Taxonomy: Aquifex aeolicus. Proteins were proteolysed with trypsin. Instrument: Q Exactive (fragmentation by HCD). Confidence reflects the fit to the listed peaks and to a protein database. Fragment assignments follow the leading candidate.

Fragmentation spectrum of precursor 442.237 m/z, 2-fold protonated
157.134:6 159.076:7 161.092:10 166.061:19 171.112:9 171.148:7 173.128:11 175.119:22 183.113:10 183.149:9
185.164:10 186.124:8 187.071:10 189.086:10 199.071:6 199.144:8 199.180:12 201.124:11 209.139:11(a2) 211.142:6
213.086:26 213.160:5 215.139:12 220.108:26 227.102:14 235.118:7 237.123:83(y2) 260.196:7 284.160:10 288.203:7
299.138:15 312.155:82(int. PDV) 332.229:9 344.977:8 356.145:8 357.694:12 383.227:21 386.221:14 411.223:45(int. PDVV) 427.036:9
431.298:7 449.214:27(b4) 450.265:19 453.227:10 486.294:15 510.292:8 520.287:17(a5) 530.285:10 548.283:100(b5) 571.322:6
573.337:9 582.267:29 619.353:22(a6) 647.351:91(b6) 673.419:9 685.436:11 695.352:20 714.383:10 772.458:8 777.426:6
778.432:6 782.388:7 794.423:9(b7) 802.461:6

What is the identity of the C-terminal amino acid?
The residue is alanine (A).

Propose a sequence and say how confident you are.
1. VHPDVVFA (probable, 90%)

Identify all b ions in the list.
b4, b5, b6 and b7.

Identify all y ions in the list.
y2.